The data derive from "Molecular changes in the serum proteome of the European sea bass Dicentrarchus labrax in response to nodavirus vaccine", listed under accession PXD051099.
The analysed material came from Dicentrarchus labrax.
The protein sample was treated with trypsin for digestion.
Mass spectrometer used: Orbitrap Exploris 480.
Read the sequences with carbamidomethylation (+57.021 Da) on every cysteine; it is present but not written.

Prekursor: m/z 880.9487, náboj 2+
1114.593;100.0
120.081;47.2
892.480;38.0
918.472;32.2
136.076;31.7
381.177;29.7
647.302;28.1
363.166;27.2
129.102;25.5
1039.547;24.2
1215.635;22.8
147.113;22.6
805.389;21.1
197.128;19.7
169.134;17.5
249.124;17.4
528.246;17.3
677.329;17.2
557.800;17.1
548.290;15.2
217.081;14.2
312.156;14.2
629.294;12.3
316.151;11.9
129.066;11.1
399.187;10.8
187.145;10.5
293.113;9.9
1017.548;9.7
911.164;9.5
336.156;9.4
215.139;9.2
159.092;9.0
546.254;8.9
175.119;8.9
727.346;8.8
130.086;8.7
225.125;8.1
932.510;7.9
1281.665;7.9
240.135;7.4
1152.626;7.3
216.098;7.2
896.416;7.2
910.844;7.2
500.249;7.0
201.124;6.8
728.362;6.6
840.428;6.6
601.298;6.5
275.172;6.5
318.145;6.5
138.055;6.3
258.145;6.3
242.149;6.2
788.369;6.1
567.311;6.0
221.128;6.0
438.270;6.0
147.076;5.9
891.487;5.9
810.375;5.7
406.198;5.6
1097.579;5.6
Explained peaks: 147.113 y1, 275.172 y2, 548.290 y4, 677.329 y5, 805.389 y6, 918.472 y7, 1017.548 y8, 1114.593 y9, 557.800 y9²⁺, 1215.635 y10, 225.125 b2, 312.156 b3, 399.187 b4, 546.254 b5, 647.302 b6, 129.102 y1-H2O, 130.086 y1-NH3, 258.145 y2-NH3, 788.369 y6-NH3, 1097.579 y9-NH3, 381.177 b4-H2O, 528.246 b5-H2O, 629.294 b6-H2O, 197.128 a2, 201.124 int. IS, 221.128 int. FT-CO, 242.149 int. LQ, 249.124 int. FT, 318.145 int. SFT-H2O, 336.156 int. SFT, 438.270 int. PVLQ, 567.311 int. PVLQE, 727.346 int. PVLQEC, 120.081 imm F
Likeliest peptide: [Gln->pyro-Glu]-QISSFTPVLQECIQK (confident)
PTMs: cyclisation to pyroglutamate on the N-terminus
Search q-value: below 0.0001
Precursor neutral mass: 1759.883 Da
Order not fixed by the main ion series: Q1-I2, C12-I13